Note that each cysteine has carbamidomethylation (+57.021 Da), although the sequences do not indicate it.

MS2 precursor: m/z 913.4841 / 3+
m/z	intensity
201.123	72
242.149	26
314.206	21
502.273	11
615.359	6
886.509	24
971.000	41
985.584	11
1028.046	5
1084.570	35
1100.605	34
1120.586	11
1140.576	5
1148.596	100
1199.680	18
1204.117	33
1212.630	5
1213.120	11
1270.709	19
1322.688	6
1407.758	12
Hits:
  SLLQGANINQYQHAVDVSALLQQAR at M+1, 90%
Mods: none
Interpreted peaks:
502.27,y4
615.36,y5
886.51,y8
985.58,y9
1100.61,y10
1199.68,y11
1270.71,y12
1407.76,y13
971.00,y17(2+)
1084.57,y19(2+)
1148.60,y21(2+)
1212.63,y22(2+)
201.12,b2
314.21,b3
1204.12,y22-NH3(2+)
242.15,internal LQ

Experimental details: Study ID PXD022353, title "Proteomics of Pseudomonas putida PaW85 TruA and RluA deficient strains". Species: Pseudomonas putida KT2440. The study asks how loss of the tRNA pseudouridine synthases TruA or RluA changes the proteome of Pseudomonas putida, in relation to an elevated mutation frequency. Wild-type, truA deletion and rluA deletion strains were grown in three independent cultures each to mid-log phase and compared by label-free whole-cell proteomics. Recorded for this sample: strain: PaW85 (KT2440 isogenic); material: whole cells; genotype: wild type; medium: M9 glucose + casamino acids; time: mid-log phase. Proteins were proteolysed with trypsin. For these measurements the instrument was LTQ Orbitrap XL.